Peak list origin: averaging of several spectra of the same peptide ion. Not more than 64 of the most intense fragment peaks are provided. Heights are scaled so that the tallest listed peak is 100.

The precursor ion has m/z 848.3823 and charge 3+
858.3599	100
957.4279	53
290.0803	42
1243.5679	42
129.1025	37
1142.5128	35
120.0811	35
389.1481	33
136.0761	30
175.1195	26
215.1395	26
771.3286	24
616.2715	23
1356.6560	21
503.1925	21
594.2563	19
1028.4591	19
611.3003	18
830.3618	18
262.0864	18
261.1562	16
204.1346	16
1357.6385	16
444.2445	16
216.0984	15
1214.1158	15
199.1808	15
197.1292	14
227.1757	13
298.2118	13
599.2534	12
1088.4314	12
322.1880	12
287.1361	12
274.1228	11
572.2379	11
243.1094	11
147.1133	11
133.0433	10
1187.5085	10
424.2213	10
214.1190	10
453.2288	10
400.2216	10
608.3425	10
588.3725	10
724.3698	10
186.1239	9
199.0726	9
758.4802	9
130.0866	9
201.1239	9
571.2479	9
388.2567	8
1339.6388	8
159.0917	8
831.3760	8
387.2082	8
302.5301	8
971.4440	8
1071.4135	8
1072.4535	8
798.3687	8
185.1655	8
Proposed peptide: C(+57.02)EVNIN(+0.98)DQNVITNAVSC(+57.02)GTMFR
How sure: tentative, 60%
Not ruled out: C(+57.02)EVNINDQN(+0.98)VITNAVSC(+57.02)GTMFR - speculative, 35%
From protein: Hydrogenase-1 large chain (hyaB, P0ACD8)
Assigned peaks for the first candidate:
858.3599	100 (y7)
957.4279	53 (y8)
290.0803	42 (b2)
1243.5679	42 (y11)
129.1025	37 (n/a)
1142.5128	35 (y10)
120.0811	35 (immonium F)
389.1481	33 (b3)
136.0761	30 (n/a)
175.1195	26 (y1)
215.1395	26 (internal-IT)
771.3286	24 (y6)
616.2715	23 (b5)
1356.6560	21 (y12)
503.1925	21 (b4)
594.2563	19 (n/a)
1028.4591	19 (y9)
611.3003	18 (y5)
830.3618	18 (n/a)
262.0864	18 (a2)
261.1562	16 (n/a)
204.1346	16 (n/a)
1357.6385	16 (y12 iso1)
444.2445	16 (n/a)
216.0984	15 (internal-TN)
1214.1158	15 (n/a)
199.1808	15 (n/a)
197.1292	14 (internal-IT-H2O)
227.1757	13 (n/a)
298.2118	13 (n/a)
599.2534	12 (b5-NH3)
1088.4314	12 (b9)
322.1880	12 (y2)
287.1361	12 (internal-TNA)
274.1228	11 (n/a)
572.2379	11 (n/a)
243.1094	11 (internal-QN)
147.1133	11 (n/a)
133.0433	10 (a1)
1187.5085	10 (b10)
424.2213	10 (n/a)
214.1190	10 (internal-VN)
453.2288	10 (y3)
400.2216	10 (internal-ITNA)
608.3425	10 (n/a)
588.3725	10 (n/a)
724.3698	10 (n/a)
186.1239	9 (internal-VN-CO)
199.0726	9 (n/a)
758.4802	9 (n/a)
130.0866	9 (n/a)
201.1239	9 (n/a)
571.2479	9 (n/a)
388.2567	8 (n/a)
1339.6388	8 (n/a)
159.0917	8 (n/a)
831.3760	8 (n/a)
387.2082	8 (n/a)
302.5301	8 (n/a)
971.4440	8 (n/a)
1071.4135	8 (b9-NH3)
1072.4535	8 (n/a)
798.3687	8 (n/a)
185.1655	8 (n/a)

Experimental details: The sample material stems from Escherichia coli. Which fragmentation method? HCD.